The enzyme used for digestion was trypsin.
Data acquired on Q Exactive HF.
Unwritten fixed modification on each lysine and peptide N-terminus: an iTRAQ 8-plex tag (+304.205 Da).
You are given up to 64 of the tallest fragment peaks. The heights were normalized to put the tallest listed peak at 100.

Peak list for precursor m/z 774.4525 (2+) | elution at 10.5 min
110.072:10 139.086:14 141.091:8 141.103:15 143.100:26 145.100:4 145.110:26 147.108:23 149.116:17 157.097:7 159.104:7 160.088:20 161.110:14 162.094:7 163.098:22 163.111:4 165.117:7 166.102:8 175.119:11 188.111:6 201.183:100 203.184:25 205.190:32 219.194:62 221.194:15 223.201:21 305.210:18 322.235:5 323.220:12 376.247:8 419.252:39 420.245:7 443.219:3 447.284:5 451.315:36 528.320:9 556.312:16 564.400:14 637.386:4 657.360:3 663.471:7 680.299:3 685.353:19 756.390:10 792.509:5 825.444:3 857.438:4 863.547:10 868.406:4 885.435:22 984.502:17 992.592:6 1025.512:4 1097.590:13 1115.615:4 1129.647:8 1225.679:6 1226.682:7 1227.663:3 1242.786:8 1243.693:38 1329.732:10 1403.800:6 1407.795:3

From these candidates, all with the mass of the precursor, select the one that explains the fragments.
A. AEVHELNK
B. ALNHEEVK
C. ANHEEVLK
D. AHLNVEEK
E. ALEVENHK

Candidate C, ANHEEVLK.

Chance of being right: 0.99
Peak assignments: [(110.072, "Imm-H"), (305.210, "whole tag"), (376.247, "b1"), (443.219, "b5(2+)"), (451.315, "y1"), (564.400, "y2"), (663.471, "y3"), (756.390, "b4"), (792.509, "y4"), (857.438, "a5"), (868.406, "b5-NH3"), (885.435, "b5"), (984.502, "b6"), (1097.590, "b7")]